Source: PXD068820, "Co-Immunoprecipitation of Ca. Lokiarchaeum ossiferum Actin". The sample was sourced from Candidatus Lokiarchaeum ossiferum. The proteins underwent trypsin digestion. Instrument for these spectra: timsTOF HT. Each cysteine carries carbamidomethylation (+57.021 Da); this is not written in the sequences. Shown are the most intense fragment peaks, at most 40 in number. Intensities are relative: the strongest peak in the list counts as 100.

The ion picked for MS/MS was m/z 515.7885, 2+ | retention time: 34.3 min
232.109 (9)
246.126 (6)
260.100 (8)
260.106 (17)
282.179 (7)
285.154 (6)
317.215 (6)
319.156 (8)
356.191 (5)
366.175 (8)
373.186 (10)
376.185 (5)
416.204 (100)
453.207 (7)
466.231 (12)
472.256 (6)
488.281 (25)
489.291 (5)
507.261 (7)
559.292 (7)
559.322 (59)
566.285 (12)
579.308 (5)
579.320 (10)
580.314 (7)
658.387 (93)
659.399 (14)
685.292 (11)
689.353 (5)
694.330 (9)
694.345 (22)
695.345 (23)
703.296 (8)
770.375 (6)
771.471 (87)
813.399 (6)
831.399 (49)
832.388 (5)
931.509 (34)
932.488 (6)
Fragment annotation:
317.22: y3
488.28: y5
559.32: y6
658.39: y7
771.47: y8
931.51: y9
260.11: b2
373.19: b3
472.26: b4
232.11: a2
285.15: GNL internal
356.19: AGNL internal
Rank 1: VCLVAGNLGK
Est. probability: 99%
Mods: only the fixed ones
Precursor error: -1.6 ppm
Protein match: SDR family oxidoreductase (NEF87_001311, A0ABY6HND7)
Location: 7-16